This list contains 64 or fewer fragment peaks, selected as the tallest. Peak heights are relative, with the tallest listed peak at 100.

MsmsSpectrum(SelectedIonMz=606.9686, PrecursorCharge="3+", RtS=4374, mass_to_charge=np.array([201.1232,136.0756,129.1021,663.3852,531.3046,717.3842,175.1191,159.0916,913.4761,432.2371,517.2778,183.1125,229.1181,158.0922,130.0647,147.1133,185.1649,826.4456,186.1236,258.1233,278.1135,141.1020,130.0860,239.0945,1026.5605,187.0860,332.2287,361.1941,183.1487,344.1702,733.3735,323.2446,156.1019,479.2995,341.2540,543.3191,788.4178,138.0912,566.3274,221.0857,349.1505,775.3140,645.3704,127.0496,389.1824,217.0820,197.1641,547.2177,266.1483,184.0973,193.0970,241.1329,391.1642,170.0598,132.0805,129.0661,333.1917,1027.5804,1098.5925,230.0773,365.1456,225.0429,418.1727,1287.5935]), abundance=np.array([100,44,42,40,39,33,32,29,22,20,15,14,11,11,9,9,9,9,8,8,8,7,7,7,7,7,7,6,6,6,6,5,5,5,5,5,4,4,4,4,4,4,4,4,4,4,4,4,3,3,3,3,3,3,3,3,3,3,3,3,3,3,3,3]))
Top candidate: DLTDGGYAISYPSFGKK
Confidence in the match: very high, 99%
Close rivals: none
Bond coverage: 9 of 16 | Organism: Priestia megaterium | Measured neutral mass: 1817.884 Da | Order not shown by the fragments: D1-L2, T3-A8, G15-K16
Peaks accounted for: 129.1021 = y1-H2O, 130.0860 = y1-NH3, 136.0756 = imm. Y, 147.1133 = y1, 201.1232 = a2, 229.1181 = b2, 230.0773 = DGG internal, 278.1135 = GGY internal, 332.2287 = y3, 333.1917 = FGK internal, 349.1505 = GGYA internal, 389.1824 = PSFG internal, 479.2995 = y4, 517.2778 = PSFGK internal, 566.3274 = y5, 645.3704 = y6-H2O, 663.3852 = y6, 826.4456 = y7, 913.4761 = y8, 1026.5605 = y9

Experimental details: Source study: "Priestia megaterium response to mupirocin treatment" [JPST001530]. The analysed material came from Priestia megaterium NBRC 15308 = ATCC 14581. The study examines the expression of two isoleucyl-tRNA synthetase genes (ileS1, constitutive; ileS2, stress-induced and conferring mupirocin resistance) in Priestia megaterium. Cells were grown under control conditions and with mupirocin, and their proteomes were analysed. Conditions of this sample: strain: NBRC 15308 (ATCC 14581). Digest: trypsin. Data acquired on Q Exactive.